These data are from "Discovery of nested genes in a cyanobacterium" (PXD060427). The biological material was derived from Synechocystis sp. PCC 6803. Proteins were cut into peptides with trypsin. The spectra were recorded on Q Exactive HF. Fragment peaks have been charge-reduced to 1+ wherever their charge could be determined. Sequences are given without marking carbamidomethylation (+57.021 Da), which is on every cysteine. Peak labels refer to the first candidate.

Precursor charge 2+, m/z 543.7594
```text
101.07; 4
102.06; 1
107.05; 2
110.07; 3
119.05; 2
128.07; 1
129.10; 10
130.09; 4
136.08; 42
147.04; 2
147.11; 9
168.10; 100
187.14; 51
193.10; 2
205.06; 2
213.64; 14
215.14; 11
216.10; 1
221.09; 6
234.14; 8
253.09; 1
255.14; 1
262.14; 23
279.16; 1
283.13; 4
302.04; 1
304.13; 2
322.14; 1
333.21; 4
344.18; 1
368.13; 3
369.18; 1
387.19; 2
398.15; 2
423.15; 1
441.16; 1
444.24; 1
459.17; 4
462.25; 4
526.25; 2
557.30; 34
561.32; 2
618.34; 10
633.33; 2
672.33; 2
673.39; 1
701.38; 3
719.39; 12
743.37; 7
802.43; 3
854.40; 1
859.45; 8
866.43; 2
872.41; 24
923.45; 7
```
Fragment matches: imm(Y) 136.08, y7 719.39, y1-H2O 129.10, y6 618.34, y1 147.11, y2 234.14, y9-CH4SO 859.45, y9 923.45, b2 221.09, y4 462.25, y3 333.21, y1-NH3 130.09, b3 368.13, y8-CH4SO 802.43, y7-H2O 701.38, y8 866.43, a2 193.10, internal-TGVE 387.19, y5 561.32, b3-CH4SO 304.13, imm(E) 102.06, y4-H2O 444.24
Leading candidate: YGM(ox)TGVEVSK [0.99]
Elemental formula: C46H75N11O17S; Mass error: -1.9 ppm; Intensity explained: 32%; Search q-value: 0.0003; Protein: Bicarbonate-binding protein CmpA (cmpA, Q55460); Position in protein: 86-95; Organism: Synechocystis sp.; Residues whose order the peaks leave open: none